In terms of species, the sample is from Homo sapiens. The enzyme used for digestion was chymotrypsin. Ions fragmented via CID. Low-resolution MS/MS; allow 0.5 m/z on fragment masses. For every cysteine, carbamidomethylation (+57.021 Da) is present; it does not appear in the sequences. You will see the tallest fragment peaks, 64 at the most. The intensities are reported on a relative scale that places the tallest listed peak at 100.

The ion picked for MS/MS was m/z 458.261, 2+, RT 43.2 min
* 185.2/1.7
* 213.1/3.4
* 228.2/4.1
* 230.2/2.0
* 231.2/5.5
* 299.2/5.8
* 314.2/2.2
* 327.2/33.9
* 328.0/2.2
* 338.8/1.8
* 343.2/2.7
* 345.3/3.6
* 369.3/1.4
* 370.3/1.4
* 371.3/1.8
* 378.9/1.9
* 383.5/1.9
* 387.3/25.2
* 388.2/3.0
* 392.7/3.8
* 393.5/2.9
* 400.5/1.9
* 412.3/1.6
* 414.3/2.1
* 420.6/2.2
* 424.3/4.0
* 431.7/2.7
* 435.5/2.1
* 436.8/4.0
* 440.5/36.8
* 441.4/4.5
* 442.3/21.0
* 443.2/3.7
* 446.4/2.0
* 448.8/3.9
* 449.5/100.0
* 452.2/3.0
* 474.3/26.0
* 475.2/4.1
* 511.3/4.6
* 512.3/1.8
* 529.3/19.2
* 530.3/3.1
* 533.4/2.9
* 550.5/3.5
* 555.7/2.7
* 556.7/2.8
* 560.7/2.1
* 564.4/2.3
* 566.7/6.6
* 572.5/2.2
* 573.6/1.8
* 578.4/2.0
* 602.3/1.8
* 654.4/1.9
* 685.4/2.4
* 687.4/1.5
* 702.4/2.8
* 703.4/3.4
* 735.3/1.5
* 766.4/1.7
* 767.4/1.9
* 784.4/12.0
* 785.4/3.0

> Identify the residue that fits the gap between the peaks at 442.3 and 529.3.
Here the gap is 87.0, a match for serine (S) with its residue mass of 87.0.

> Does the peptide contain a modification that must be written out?
No modifications to list.

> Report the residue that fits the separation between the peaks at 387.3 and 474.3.
A residue mass of 87.0, that of serine (S), matches the observed gap of 87.0.

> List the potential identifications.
{"VLTQSPGTL": 0.90}

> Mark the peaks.
213.1 b2, 314.2 b3, 387.3 y4, 388.2 y4 M+1, 424.3 b4-H2O, 442.3 b4, 443.2 b4 M+1, 449.5 precursor-H2O^2+, 474.3 y5, 475.2 y5 M+1, 511.3 b5-H2O, 529.3 b5, 530.3 b5 M+1, 685.4 y7-H2O, 703.4 y7, 784.4 b8, 785.4 b8 M+1

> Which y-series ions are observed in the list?
y4, y5 and y7.

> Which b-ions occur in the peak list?
b2, b3, b4, b5 and b8.

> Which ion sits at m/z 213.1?
m/z 213.1 is due to b2, that is, the first 2 residues (VL), charge 1+.

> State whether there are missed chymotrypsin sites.
1: after L2.